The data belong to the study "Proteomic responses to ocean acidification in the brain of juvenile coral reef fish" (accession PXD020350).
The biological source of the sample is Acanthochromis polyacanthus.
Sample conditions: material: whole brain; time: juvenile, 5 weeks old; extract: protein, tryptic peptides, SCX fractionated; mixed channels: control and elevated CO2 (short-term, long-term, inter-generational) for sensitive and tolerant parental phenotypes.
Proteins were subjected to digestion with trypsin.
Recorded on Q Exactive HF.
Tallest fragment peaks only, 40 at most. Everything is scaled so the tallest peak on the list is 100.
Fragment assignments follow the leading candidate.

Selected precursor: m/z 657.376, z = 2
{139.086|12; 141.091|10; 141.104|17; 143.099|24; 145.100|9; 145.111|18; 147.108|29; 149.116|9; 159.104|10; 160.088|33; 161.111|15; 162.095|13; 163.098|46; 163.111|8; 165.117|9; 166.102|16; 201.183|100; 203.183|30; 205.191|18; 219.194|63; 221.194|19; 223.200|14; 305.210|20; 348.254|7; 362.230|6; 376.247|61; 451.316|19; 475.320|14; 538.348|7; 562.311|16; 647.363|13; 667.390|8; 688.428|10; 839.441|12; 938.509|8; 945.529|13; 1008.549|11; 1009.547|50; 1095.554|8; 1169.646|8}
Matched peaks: 451.316 = y1, 538.348 = y2, 667.390 = y3, 839.441 = y5, 938.509 = y6, 376.247 = b1, 475.320 = b2, 647.363 = b4, 348.254 = a1, 305.210 = whole tag
Rank 1: (+304.21)-AVGDESK(+304.21) - confident, 99%
PTMs: an iTRAQ 8-plex tag on the N-terminus and an iTRAQ 8-plex tag on K7
Formula: C42[13C]14H96N14[15N]2O19
Theoretical neutral mass: 1312.7448 Da
Bonds covered: 5 of 6
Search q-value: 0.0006
Stretches of unproven order: G3-D4